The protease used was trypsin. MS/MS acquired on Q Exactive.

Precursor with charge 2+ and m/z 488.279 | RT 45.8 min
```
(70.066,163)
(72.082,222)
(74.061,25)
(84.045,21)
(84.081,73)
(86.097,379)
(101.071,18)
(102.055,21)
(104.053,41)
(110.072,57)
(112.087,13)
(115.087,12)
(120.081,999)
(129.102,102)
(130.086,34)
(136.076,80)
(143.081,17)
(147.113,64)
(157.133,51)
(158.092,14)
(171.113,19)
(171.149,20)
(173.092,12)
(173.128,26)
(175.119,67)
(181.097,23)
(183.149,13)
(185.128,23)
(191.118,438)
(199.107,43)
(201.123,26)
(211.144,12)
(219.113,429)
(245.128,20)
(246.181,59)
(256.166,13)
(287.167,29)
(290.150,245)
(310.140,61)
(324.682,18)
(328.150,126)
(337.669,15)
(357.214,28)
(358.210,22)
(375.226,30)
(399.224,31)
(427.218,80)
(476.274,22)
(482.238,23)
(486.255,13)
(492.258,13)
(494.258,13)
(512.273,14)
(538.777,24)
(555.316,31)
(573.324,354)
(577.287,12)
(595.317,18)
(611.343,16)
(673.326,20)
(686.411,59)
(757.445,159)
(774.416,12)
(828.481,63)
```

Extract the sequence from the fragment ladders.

The precursor is at m/z 488.279, its charge is 2+, and its neutral mass is 974.543 Da.

y fragments, read from the C-terminus, starting with one water and one proton (19.018):
y1 147.113: +128.095 = K
y2 246.181: +99.068 = V
y3 375.226: +129.045 = E
y4 476.274: +101.048 = T
y5 573.324: +97.050 = P
y6 686.411: +113.087 = L/I
y7 757.445: +71.034 = A
y8 828.481: +71.036 = A
The gap from the last y ion to the whole peptide (MH+) is 147.07, which corresponds to F

Reading the b ions from the N-terminus, with a proton (1.007) as the start:
b2 219.113: +218.106 = maybe A + F; order not shown
b3 290.150: +71.037 = A

The spectrum is assigned to FAALPTEVK, calculated mass 974.544 Da. Caveat: nothing in these steps tells L from I.

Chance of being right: 99%
Peak assignments: imm(F) = 120.081; a2 = 191.118; b2 = 219.113; imm(L/I) = 86.097; y5 = 573.324; b3 = 290.150; imm(V) = 72.082; imm(P) = 70.066; y7 = 757.445; internal-PTE = 328.150; y1-H2O = 129.102; internal-PTEV = 427.218; imm(K-NH3) = 84.081; y1 = 147.113; y8 = 828.481; internal-PTE-H2O = 310.140; y2 = 246.181; y6 = 686.411; internal-AL-CO = 157.133; internal-PT = 199.107; y1-NH3 = 130.086; y5-H2O = 555.316; y3 = 375.226; y5++ = 287.167; y3-H2O = 357.214; imm(T) = 74.061; internal-AL = 185.128; internal-PT-H2O = 181.097; y4 = 476.274; imm(E) = 102.055; imm(E-H2O) = 84.045; internal-PT-CO = 171.113; internal-AA = 143.081; internal-AAL = 256.166; internal-LP-CO = 183.149; internal-AA-CO = 115.087; internal-LP = 211.144